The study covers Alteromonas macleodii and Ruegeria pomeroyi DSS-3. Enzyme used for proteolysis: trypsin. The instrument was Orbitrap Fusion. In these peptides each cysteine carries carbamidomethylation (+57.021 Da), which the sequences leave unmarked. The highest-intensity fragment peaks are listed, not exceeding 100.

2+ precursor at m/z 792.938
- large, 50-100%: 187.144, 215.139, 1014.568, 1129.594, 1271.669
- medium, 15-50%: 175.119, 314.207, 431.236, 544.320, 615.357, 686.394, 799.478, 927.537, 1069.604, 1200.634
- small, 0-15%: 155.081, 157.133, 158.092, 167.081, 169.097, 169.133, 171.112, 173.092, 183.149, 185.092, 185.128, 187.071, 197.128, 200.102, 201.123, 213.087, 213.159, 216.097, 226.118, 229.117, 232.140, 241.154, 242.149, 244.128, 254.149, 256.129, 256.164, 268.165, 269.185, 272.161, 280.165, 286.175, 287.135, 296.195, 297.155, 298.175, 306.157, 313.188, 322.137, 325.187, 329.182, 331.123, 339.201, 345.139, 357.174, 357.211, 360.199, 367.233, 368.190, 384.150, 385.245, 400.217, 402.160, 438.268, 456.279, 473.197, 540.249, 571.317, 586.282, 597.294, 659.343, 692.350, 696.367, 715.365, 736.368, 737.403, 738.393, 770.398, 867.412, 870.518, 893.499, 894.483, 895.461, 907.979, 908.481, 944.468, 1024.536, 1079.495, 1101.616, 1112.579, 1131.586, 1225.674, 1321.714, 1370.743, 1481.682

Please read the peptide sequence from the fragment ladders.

The precursor is at m/z 792.938, its charge is 2+, and its neutral mass is 1583.861 Da.

Reading the y ions from the C-terminus, with water plus a proton (19.018) as the start:
y1 175.119: +156.101 = R
y2 232.140: +57.021 = G
y3 360.199: +128.059 = Q
y4 431.236: +71.037 = A
y5 544.320: +113.084 = L/I
y6 615.357: +71.037 = A
y7 686.394: +71.037 = A
y8 799.478: +113.084 = L/I
y9 870.518: +71.040 = A
y10 927.537: +57.019 = G
y11 1014.568: +87.031 = S
y12 1129.594: +115.026 = D
y13 1200.634: +71.040 = A
y14 1271.669: +71.035 = A
y15 1370.743: +99.074 = V
From the final y ion to the full peptide (MH+): 214.13 = a gap, perhaps L/I + T

The b ions, taken from the N-terminus, build up from a proton (1.007):
b2 215.139: +214.132 = a gap, perhaps L/I + T
b3 314.207: +99.068 = V
b4 385.245: +71.038 = A
b5 456.279: +71.034 = A
b ion 715.365: +259.086 = a gap, perhaps C(+57.02) + V, or M + Q
b ion 1225.674: +510.309 = a gap of unknown composition
End of the b ladder to MH+ - H2O: 341.18 = a gap of unknown composition

So far the sequence reads [214.132]VAADSGALAALAQGR, with masses in place of the unread parts. Each L may be isoleucine.

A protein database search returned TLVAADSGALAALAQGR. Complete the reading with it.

214.132 = TL (calculated 214.132)
Calculated mass 1583.863 Da; observed 1583.861 Da.

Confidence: 99%
Fragment annotation:
175.119: y1
232.140: y2
360.199: y3
431.236: y4
544.320: y5
615.357: y6
686.394: y7
799.478: y8
870.518: y9
927.537: y10
1014.568: y11
1129.594: y12
1200.634: y13
1271.669: y14
1370.743: y15
215.139: b2
314.207: b3
385.245: b4
456.279: b5
715.365: b8
1225.674: b14
158.092: y1-NH3
1112.579: y12-NH3
197.128: b2-H2O
296.195: b3-H2O
367.233: b4-H2O
438.268: b5-H2O
187.144: a2
157.133: int AL-CO
171.112: int VA
185.128: int AL
187.071: int AD
200.102: int AQ
213.159: int LV
216.097: int SGA
242.149: int VAA
256.164: int ALA
313.188: int LAQ
329.182: int SGAL
331.123: int ADSG
345.139: int AADS
357.174: int VAAD